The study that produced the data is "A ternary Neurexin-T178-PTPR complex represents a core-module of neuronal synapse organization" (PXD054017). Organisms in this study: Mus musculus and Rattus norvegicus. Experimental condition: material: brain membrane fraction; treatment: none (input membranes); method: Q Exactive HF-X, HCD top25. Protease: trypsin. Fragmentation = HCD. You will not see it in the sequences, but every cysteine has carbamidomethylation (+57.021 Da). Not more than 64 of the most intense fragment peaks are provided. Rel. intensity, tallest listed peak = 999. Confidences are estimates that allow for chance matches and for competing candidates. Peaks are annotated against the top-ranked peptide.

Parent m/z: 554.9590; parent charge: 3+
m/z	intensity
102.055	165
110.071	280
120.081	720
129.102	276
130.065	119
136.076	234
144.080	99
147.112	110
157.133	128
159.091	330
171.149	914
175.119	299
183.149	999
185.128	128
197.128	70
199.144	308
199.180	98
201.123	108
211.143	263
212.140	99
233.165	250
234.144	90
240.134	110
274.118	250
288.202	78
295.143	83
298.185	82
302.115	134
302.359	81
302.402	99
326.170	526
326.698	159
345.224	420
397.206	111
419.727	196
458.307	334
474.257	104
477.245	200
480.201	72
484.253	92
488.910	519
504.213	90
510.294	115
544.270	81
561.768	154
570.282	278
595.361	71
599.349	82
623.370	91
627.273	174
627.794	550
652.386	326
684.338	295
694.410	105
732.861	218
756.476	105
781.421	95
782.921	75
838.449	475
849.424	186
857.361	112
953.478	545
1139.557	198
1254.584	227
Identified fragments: 175.119 = y1; 288.202 = y2; 345.224 = y3; 458.307 = y4; 595.361 = y5; 298.185 = y5 2+; 652.386 = y6; 326.698 = y6 2+; 838.449 = y8; 419.727 = y8 2+; 953.478 = y9; 477.245 = y9 2+; 1139.557 = y10; 570.282 = y10 2+; 1254.584 = y11; 627.794 = y11 2+; 684.338 = y12 2+; 732.861 = y13 2+; 488.910 = y13 3+; 199.144 = b2; 561.768 = y10-NH3 2+; 171.149 = a2; 183.149 = int(PL-CO); 197.128 = int(VP); 211.143 = int(PL); 274.118 = int(DW-CO); 302.115 = int(DW); 326.170 = int(PLD); 627.273 = int(PLDWN(+0.98)); 102.055 = immonium E; 110.071 = immonium H; 159.091 = immonium W
Matches:
1. VVPLDWN(+0.98)GEGHIGLR	0.99
Modified residues: deamidation on N7
Theoretical neutral mass: 1661.8526 Da
Error: +1.6 ppm
Matched intensity: 70%
Bonds covered: 12 of 14
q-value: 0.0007
From protein: Contactin associated protein-like 2 (Cntnap2, E9QNF7)
Protein positions: 161-175
Observed mass: 1661.855 Da